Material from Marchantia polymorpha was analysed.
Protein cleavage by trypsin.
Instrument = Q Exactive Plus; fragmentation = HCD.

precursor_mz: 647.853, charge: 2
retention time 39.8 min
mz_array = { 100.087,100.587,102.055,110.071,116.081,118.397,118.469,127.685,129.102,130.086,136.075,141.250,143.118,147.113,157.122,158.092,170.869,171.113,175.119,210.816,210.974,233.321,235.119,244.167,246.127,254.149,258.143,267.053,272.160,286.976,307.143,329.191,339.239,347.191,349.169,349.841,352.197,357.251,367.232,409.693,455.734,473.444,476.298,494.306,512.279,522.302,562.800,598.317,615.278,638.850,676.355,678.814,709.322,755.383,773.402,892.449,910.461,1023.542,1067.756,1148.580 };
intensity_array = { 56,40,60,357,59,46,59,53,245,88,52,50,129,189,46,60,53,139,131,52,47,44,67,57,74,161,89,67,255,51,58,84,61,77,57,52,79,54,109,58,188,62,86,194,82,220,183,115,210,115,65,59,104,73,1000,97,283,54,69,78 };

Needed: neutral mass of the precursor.
Result 1293.691 Da; calc: (m/z − 1.00728) × 2.

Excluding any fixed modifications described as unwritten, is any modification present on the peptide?
The answer is no.

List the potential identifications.
VATLHPLSEAEK
Conf.: 99%

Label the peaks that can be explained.
- 102.055: immonium E
- 110.071: immonium H
- 129.102: y1-18
- 130.086: y1-17
- 143.118: a2
- 147.113: y1
- 171.113: b2
- 235.119: HP internal
- 244.167: a3
- 254.149: b3-18
- 258.143: y2-18
- 272.160: b3
- 347.191: y3
- 352.197: TLH internal
- 367.232: b4-18
- 455.734: y8(2+)
- 494.306: a5
- 512.279: y9(2+)
- 522.302: b5
- 562.800: y10(2+)
- 598.317: y11(2+)
- 638.850: prec-18(2+)
- 676.355: y6
- 773.402: y7
- 892.449: y8-18
- 910.461: y8
- 1023.542: y9

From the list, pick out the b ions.
b2, b3 and b5.

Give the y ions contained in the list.
y1, y3, y6, y7, y8, y9, y10 and y11.